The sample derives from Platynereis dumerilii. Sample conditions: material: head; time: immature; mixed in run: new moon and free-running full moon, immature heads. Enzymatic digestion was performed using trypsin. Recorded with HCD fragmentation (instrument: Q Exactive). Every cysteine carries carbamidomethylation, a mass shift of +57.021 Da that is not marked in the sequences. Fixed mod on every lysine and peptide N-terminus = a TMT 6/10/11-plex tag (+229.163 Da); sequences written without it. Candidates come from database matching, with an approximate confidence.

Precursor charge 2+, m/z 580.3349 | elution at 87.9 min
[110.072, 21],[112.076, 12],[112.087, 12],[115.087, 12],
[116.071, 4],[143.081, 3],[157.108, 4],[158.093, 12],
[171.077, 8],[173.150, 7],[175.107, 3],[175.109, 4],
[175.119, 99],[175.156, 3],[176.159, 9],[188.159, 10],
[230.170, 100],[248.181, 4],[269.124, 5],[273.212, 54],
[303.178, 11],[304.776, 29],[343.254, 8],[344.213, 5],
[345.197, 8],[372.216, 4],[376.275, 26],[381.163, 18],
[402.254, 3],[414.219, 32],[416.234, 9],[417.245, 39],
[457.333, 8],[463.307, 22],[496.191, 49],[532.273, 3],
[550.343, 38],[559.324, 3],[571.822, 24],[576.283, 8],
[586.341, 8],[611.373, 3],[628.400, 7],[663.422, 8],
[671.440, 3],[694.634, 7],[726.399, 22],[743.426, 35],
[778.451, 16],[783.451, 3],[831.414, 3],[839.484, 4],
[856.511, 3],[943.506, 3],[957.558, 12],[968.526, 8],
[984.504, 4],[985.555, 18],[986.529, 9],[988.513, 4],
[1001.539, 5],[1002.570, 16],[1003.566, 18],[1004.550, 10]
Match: LREDIER
P(correct): 95%
Could also be: -
Modified residues: only the fixed ones; Molecular formula: C46[13C]4H87N14[15N]O16; Monoisotopic mass: 1158.6560 Da; Explained intensity: 43%; Bonds covered: 5 of 6; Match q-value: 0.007; Stretches of unproven order: R2-E3
Peak annotations: 112.087 = imm R-NH3, 157.108 = y1-H2O, 158.093 = y1-NH3, 175.119 = y1, 230.170 = intact tag, 343.254 = b1, 372.216 = b4++, 417.245 = y3, 532.273 = y4, 571.822 = precursor-NH3++, 611.373 = b3-NH3, 628.400 = b3, 726.399 = b4-NH3, 743.426 = b4, 839.484 = b5-NH3, 856.511 = b5, 957.558 = a6, 968.526 = b6-NH3, 985.555 = b6